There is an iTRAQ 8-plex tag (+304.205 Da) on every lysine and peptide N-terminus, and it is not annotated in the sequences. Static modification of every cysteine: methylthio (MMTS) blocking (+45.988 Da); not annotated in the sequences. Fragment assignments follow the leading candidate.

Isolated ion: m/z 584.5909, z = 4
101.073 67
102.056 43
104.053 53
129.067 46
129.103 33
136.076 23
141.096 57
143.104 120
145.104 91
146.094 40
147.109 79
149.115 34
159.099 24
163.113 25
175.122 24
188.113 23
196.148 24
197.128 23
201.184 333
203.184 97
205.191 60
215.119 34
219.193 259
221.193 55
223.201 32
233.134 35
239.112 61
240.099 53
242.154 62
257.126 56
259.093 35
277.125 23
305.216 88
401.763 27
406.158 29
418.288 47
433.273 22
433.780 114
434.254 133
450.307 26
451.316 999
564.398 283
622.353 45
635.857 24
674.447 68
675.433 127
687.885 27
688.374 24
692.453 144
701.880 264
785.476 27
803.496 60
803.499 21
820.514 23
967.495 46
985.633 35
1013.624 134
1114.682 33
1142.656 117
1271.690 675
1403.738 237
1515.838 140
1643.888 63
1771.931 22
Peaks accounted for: y1 = 451.32; b5 = 1271.69; y2 = 564.40; b6++ = 701.88; y3 = 692.45; b7 = 1515.84; b3 = 1013.62; b1 = 434.25; y3-NH3 = 675.43; b4 = 1142.66; b2++ = 433.78; y3-H2O = 674.45; b8 = 1643.89; y4-NH3 = 803.50; immonium M = 104.05; immonium E = 102.06; int. EE = 259.09; a3 = 985.63; int. FEE = 406.16; y4 = 820.51; b9 = 1771.93
Interpretation: EKFEEMIQQIK
How sure: 99%
Molecular formula: C84[13C]21H175N24[15N]3O29S
Mass error: -1.7 ppm
Matched intensity: 58%
Bond coverage: 10 of 10
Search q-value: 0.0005
Source protein: T-complex protein 1 subunit epsilon (CCT5, P48643)
Residues: 283-293
Organism: Homo sapiens
Observed mass: 2334.334 Da
Residues the ladder does not order: none

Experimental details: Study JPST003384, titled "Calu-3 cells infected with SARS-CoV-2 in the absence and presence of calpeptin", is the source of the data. The origin of the sample is Homo sapiens. Sample details: strain: Calu-3; material: cells. Proteins were digested with trypsin. Tandem mass spectra were obtained on TripleTOF 5600.